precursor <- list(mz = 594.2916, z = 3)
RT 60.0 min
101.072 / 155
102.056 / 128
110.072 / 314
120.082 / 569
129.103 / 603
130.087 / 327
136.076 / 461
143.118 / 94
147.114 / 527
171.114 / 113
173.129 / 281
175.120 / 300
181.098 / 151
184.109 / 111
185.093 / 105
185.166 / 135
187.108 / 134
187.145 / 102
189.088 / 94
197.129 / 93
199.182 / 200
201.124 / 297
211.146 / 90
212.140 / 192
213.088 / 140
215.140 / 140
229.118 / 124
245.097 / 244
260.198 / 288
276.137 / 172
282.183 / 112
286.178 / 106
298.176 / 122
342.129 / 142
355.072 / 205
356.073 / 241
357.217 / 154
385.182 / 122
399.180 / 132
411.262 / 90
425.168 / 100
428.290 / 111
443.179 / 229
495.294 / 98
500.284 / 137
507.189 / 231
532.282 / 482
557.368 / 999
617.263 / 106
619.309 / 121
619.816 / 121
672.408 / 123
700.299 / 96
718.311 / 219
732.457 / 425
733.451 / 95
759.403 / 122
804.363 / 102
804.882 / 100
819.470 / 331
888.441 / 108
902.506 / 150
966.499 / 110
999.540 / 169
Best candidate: M(+15.99)KPDETPM(+15.99)FDPSLLK (confident)
Chemical formula: C78H125N17O26S2 | Calculated mass: 1779.8423 Da | Error: +6.0 ppm | Bond coverage: 9 of 14 | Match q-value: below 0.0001
Fragment matches: imm. E (102.056) | imm. F (120.082) | y1-H2O (129.103) | y1-NH3 (130.087) | y1 (147.114) | y3 2+ (187.145) | b2-CH4SO (212.140) | y2 (260.198) | b2 (276.137) | int PSL (298.176) | int PDE (342.129) | b7-H2O 2+ (399.180) | int PSLL (411.262) | int PDET (443.179) | y9-CH4SO 2+ (500.284) | int PM(+15.99)FD (507.189) | y9 2+ (532.282) | y5 (557.368) | b5 (617.263) | b6-H2O (700.299) | b6 (718.311) | y7 (819.470) | y8-CH4SO (902.506) | y8 (966.499)

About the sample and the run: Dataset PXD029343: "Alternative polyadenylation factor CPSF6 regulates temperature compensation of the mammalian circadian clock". Biological source: Homo sapiens. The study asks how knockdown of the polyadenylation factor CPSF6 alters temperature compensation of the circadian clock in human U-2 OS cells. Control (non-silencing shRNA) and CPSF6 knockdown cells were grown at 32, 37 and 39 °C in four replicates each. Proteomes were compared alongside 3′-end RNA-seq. Proteins were digested with trypsin. Instrument: Q Exactive HF (fragmentation by HCD).